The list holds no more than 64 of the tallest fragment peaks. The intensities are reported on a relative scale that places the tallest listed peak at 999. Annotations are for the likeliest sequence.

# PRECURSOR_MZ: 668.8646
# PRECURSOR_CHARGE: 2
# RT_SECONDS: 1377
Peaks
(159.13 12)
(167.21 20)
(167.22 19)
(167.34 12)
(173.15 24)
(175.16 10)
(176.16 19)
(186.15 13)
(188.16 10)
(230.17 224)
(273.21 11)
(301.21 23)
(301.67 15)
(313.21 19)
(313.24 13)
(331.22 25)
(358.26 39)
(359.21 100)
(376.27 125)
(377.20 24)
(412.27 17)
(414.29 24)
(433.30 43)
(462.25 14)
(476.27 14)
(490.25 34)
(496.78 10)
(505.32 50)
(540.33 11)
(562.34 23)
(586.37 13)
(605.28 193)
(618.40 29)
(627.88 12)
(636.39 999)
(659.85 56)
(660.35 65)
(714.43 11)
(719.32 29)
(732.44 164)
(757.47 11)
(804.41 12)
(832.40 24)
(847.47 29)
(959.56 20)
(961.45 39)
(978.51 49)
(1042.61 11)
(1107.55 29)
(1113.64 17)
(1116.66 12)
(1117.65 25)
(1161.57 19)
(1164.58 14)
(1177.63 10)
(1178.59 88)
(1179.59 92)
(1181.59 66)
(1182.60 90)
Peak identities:
230.17,intact tag
331.22,a1
358.26,y1-18
359.21,b1
376.27,y1
462.25,a2
490.25,b2
505.32,y2
605.28,b3
618.40,y3
659.85,parent-18^2
660.35,parent-17^2
714.43,y4-18
719.32,b4
732.44,y4
804.41,a5
832.40,b5
847.47,y5
961.45,b6
978.51,y6
Peptide: (+229.16)-EMDNIEK(+229.16)
Posterior probability: 99%
Mods: a TMT 6/10/11-plex tag on the N-terminus and a TMT 6/10/11-plex tag on K7; Elemental formula: C51[13C]8H99N11[15N]2O19S; Calculated mass: 1335.7110 Da; Backbone bonds with an ion: 6 of 6; Protein: C4-type zinc ribbon domain-containing protein (DQK91_07110, A0A6P1ZM74); Position in protein: 99-105; Protein's organism: Oceanidesulfovibrio marinus; Observed mass: 1335.715 Da; Order taken from the database: none

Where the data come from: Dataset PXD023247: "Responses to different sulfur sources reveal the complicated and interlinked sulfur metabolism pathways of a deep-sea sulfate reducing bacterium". The sample derives from Oceanidesulfovibrio marinus. Experimental condition: run type: fraction series; strain: CS1; material: cells. The enzyme used for digestion was trypsin. Precursors were fragmented using HCD; instrument: Q Exactive Plus.